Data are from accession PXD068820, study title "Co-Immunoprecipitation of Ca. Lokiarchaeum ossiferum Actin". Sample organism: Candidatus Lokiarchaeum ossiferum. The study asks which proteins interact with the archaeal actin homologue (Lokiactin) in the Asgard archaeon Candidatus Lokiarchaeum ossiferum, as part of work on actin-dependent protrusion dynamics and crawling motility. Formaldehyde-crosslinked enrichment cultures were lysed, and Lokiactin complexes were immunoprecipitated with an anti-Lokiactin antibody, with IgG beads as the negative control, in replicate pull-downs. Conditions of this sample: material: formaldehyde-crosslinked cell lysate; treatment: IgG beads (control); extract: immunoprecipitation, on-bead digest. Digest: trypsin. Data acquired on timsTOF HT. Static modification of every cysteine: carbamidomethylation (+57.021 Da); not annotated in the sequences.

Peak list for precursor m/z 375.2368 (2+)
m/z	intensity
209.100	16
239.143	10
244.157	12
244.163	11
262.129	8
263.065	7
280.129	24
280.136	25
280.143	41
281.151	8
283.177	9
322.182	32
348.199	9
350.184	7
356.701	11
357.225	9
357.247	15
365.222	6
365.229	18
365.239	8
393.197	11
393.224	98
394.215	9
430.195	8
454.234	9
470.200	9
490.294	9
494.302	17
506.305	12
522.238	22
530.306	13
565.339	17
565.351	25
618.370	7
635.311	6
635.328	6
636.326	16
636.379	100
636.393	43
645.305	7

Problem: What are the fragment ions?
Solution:
244.163,y2
357.247,y3
494.302,y4
565.351,y5
283.177,y5²⁺
636.379,y6
393.224,b4
506.305,b5
239.143,y4-NH3²⁺
365.229,a4
209.100,internal AH
348.199,internal HLP

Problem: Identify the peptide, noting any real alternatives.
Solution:
1. IAAHLPK | very strong

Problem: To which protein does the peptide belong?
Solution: Small ribosomal subunit protein uS17 (rps17, A0ABY6HUU1), residues 74 to 80.